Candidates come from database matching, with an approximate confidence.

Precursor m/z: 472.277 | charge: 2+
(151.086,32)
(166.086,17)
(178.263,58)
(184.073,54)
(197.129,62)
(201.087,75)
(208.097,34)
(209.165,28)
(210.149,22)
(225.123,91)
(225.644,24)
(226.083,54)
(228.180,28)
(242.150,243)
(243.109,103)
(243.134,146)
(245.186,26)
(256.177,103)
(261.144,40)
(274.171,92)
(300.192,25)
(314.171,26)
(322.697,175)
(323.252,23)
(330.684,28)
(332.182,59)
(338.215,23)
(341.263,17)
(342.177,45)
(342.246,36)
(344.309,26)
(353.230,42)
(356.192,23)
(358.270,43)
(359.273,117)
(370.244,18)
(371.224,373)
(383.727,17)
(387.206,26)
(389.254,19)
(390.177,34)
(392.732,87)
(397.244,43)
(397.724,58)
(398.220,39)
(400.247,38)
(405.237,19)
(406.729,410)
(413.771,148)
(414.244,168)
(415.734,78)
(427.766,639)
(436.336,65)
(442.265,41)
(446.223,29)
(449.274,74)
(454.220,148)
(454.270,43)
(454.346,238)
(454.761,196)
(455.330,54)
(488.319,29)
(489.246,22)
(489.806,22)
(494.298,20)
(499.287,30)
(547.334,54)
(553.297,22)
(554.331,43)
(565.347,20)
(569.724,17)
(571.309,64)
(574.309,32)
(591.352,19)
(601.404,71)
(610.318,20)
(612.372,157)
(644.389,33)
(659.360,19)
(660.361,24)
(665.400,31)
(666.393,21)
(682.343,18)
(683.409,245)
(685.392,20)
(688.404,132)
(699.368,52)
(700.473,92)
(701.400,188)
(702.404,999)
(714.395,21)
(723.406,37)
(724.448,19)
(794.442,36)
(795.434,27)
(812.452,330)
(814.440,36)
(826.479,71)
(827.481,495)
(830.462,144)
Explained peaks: 225.123 b2-NH3 | 242.150 b2 | 243.134 y2-H2O | 261.144 y2 | 314.171 y3-H2O | 332.182 y3 | 342.246 a3 | 370.244 b3 | 397.724 b7-H2O²⁺ | 398.220 b7-NH3²⁺ | 406.729 b7²⁺ | 415.734 y7²⁺ | 442.265 int. KELA | 499.287 b4 | 574.309 y5 | 612.372 b5 | 665.400 b6-H2O | 683.409 b6 | 702.404 y6 | 794.442 b7-H2O | 812.452 b7 | 830.462 y7
Sequence: IQKELAEI [likely] or LQKELAEL [long shot] or LQKEIAEL [long shot]
These differ only by I and L, which have the same mass.
Observed mass: 942.539 Da
Probably mixed in: RVPPPPPIA (2+, m/z 472.29): 256.177 b2 | 300.192 y3 | 353.230 b3 | 397.244 y4 | 494.298 y5 | 547.334 b5 | 591.352 y6 | 644.389 b6 | 688.404 y7

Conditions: The sample material stems from Homo sapiens. Sample conditions: material: brain tumor tissue; clinical group: medulloblastoma; extract: HLA class I immunoprecipitation (W6/32). Proteolytic digestion was not part of the sample preparation. MS2 spectra: CID, acquired on Orbitrap Fusion Lumos.